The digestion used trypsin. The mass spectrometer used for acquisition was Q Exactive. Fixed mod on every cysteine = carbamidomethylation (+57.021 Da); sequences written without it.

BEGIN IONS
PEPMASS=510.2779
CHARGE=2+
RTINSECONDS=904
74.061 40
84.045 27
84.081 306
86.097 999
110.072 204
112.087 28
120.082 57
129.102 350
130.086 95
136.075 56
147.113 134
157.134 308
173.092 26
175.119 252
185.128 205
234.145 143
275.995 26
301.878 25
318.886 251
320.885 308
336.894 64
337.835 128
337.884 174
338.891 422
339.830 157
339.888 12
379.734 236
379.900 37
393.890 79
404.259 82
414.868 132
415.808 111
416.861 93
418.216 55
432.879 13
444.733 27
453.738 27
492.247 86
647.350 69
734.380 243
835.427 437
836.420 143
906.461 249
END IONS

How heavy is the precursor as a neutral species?
Neutral mass: 1018.541 Da; formula: (m/z − 1.00728) × 2.

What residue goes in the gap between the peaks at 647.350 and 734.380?
The separation is 87.030, consistent with serine (S) at residue mass 87.032.

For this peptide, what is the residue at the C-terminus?
That is arginine (R).

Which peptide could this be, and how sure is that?
IATSNETKR 0.99

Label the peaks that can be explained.
Imm-L/I at 86.097, y(7)+ at 835.427, a(2)+ at 157.134, Imm-K-NH3 at 84.081, y(1)+ at 175.119, y(8)+ at 906.461, y(6)+ at 734.380, b(2)+ at 185.128, y(3)+ at 404.259, y(5)+ at 647.350, y(7)++ at 418.216, Imm-T at 74.061, Imm-R-NH3 at 112.087, y(8)-H2O++ at 444.733, Imm-E-H2O at 84.045, y(8)++ at 453.738, internal AT at 173.092

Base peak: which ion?
m/z 86.097 is assigned as Imm-L/I, that is, the immonium ion of leucine or isoleucine.

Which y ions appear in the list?
y1, y3, y5, y6, y7 and y8.